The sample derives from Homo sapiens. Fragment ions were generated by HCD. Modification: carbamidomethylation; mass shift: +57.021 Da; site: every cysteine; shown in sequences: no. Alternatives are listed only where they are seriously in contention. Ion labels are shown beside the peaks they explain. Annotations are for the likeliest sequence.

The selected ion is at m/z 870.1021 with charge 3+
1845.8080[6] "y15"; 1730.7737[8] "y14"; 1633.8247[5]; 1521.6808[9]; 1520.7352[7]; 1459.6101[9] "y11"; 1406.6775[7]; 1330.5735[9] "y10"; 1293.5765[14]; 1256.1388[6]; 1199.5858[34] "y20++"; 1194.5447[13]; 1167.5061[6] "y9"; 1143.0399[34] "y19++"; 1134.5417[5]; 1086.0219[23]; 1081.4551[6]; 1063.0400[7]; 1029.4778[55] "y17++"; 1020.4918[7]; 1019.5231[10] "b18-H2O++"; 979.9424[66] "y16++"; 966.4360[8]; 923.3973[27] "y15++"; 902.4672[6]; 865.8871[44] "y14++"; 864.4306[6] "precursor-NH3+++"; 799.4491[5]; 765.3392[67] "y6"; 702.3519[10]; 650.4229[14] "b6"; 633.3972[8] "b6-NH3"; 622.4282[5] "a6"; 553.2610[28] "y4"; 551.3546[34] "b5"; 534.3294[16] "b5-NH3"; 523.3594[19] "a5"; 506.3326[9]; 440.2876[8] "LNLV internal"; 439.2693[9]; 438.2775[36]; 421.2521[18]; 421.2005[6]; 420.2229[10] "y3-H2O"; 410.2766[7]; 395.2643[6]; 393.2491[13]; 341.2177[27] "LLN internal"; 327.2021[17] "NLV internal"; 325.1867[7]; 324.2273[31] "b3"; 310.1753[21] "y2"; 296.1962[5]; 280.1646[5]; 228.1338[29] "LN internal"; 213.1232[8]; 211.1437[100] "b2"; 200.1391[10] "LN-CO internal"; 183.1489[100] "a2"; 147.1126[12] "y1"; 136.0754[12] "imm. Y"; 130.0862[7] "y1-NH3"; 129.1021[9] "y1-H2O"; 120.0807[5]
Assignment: PLLNLVLDGTIEYMRDPDDQYK 0.99
Modified residues: none
Elemental formula: C116H182N28O38S
Theoretical neutral mass: 2607.2891 Da
Matched intensity: 77%
Cleavages seen: 13 of 21
Organism: Homo sapiens
Stretches of unproven order: P1-L2, N4-L5, G9-I11, M14-D16, P17-D18, D19-Q20